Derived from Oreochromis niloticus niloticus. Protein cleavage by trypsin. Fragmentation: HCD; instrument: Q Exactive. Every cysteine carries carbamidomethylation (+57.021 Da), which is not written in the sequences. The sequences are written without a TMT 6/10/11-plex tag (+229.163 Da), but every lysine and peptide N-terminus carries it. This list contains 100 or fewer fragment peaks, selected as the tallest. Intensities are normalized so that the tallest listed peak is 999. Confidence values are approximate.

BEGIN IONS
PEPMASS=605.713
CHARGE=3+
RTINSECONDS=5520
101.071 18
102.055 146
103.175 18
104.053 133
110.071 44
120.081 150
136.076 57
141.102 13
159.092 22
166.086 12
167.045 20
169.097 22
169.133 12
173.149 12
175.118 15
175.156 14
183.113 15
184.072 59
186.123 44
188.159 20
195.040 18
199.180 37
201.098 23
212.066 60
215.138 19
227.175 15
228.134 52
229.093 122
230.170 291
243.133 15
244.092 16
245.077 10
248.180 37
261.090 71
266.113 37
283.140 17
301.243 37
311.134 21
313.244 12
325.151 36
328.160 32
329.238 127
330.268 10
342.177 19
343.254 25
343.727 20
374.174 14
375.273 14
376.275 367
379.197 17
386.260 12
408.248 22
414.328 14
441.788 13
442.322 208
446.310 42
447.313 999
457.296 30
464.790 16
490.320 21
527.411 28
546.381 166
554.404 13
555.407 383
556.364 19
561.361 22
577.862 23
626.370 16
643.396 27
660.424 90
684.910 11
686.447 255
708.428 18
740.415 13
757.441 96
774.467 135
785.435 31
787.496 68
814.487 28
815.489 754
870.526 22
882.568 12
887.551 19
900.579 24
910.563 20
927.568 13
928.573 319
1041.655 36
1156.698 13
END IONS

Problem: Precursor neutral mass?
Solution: 1814.117 Da, from (m/z − 1.00728) × 3.

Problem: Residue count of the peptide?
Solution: Residues: 12.

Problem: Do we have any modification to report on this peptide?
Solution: Nope.

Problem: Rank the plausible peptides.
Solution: {"VLIMELINNVAK": "99%"}

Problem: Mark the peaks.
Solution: y2 447.313, b5 815.489, b3 555.407, y1 376.275, b6 928.573, whole tag 230.170, b4 686.447, b2 442.322, y3 546.381, immonium E 102.055, y5 774.467, immonium M 104.053, b1 329.238, internal NN 229.093, y5-NH3 757.441, y4 660.424, internal ME 261.090, a5 787.496, internal IN 228.134, a1 301.243, internal LI-CO 199.180, b7 1041.655, internal NNV 328.160, a3 527.411, y4-NH3 643.396, a6 900.579, internal NN-CO 201.098, y6-NH3 870.526, b6-H2O 910.563, internal EL-CO 215.138, y6 887.551, internal INN 342.177, internal EL 243.133, internal LI 227.175, internal IME 374.174, a2 414.328